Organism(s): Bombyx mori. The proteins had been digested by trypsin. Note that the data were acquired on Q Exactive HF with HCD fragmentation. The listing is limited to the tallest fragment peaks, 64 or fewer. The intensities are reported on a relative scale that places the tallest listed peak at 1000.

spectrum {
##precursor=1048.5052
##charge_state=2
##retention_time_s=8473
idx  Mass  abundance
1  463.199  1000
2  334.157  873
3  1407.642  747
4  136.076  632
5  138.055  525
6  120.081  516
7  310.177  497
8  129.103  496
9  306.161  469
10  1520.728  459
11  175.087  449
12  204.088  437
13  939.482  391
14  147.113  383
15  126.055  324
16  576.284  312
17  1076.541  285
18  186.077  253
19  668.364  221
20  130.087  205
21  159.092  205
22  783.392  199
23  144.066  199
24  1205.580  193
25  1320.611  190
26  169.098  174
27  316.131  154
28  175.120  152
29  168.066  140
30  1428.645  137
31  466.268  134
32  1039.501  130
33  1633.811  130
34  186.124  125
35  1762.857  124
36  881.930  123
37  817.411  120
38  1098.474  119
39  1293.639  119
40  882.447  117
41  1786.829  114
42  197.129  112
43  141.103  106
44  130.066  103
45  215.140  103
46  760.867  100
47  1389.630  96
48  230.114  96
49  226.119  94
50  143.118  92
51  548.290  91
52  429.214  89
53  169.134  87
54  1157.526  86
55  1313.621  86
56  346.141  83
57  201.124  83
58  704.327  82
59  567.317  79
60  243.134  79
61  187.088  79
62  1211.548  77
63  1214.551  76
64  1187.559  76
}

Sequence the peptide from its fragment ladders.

The precursor at m/z 1048.5052 with charge 2+ has a neutral mass of 2094.996 Da.

The y series goes from the C-terminus, and its starting value is water plus a proton (19.018):
y1 147.113: +128.095 = K
y2 310.177: +163.064 = Y
y? 466.268: +156.091 = possibly R, or G + V
y? 567.317: +101.049 = T
y? 668.364: +101.047 = T
y? 783.392: +115.028 = D
y? 939.482: +156.090 = possibly R, or G + V
y? 1076.541: +137.059 = H
y? 1205.580: +129.039 = E
y? 1320.611: +115.031 = D
y? 1407.642: +87.031 = S
y? 1520.728: +113.086 = L/I
y? 1633.811: +113.083 = L/I
y? 1762.857: +129.046 = E
Taking the last y ion from MH+ leaves 333.15 = possibly F + W

Here is the b series, read from the N-terminus and starting from a proton (1.007):
b2 334.157: +333.150 = possibly F + W
b3 463.199: +129.042 = E
b4 576.284: +113.085 = L/I
b? 1157.526: +581.242 = residues left unassigned
b? 1214.551: +57.025 = G
b? 1313.621: +99.070 = V
b? 1428.645: +115.024 = D
b? 1786.829: +358.184 = residues left unassigned
Taking water and the last b ion from MH+ leaves 291.16 = possibly K + Y

Partial sequence: [gap 333.150]ELLSDEHGVDTT[gap 156.091]YK. Each L may be isoleucine.

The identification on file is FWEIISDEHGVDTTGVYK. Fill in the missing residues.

333.150 = FW (calculated 333.148)
156.091 = GV (calculated 156.090)
The peptide's calculated mass is 2094.990 Da.

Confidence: confident
Peak assignments:
463.199: b3
334.157: b2
1407.642: y13
136.076: imm(Y)
120.081: imm(F)
310.177: y2
129.103: y1-H2O
306.161: a2
1520.728: y14
939.482: y9
147.113: y1
576.284: b4
1076.541: y10
668.364: y6
130.087: y1-NH3
159.092: imm(W)
783.392: y7
1205.580: y11
1320.611: y12
316.131: internal WE
1428.645: b12
466.268: y4
1039.501: precursor-H2O(2+)
1633.811: y15
1762.857: y16
881.930: y16(2+)
817.411: y15(2+)
1786.829: b16
215.140: internal EI-CO
760.867: y14(2+)
1389.630: y13-H2O
548.290: a4
429.214: internal WEI
1157.526: b9
1313.621: b11
201.124: internal IS
704.327: y13(2+)
567.317: y5
243.134: internal EI
1214.551: b10